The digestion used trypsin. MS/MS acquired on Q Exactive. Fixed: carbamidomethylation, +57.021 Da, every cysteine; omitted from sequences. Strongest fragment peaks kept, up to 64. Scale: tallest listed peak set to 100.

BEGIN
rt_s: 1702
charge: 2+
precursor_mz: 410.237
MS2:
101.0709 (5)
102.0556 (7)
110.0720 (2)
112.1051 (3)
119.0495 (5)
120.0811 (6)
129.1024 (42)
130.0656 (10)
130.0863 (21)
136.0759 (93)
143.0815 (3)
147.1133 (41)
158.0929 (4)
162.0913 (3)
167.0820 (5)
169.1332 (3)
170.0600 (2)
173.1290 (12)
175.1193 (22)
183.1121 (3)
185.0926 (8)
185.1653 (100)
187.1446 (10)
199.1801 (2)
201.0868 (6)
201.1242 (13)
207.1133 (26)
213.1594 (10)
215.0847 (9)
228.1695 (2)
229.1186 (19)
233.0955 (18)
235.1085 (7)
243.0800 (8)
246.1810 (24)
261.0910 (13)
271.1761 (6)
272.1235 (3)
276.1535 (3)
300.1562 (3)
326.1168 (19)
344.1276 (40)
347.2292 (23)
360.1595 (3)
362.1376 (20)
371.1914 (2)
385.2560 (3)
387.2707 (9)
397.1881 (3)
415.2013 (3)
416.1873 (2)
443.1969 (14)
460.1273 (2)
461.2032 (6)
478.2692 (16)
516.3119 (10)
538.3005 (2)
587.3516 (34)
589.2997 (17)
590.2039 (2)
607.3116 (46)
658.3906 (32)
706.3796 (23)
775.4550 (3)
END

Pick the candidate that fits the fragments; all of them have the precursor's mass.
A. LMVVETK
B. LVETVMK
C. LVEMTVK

C, namely LVEMTVK.

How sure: firm
Matched peaks:
  102.0556 imm(E)
  129.1024 y1-H2O
  130.0863 y1-NH3
  147.1133 y1
  185.1653 a2
  213.1594 b2
  228.1695 y2-H2O
  246.1810 y2
  344.1276 int EMT-H2O
  347.2292 y3
  360.1595 int VEM
  362.1376 int EMT
  461.2032 int VEMT
  478.2692 y4
  589.2997 y5-H2O
  607.3116 y5
  706.3796 y6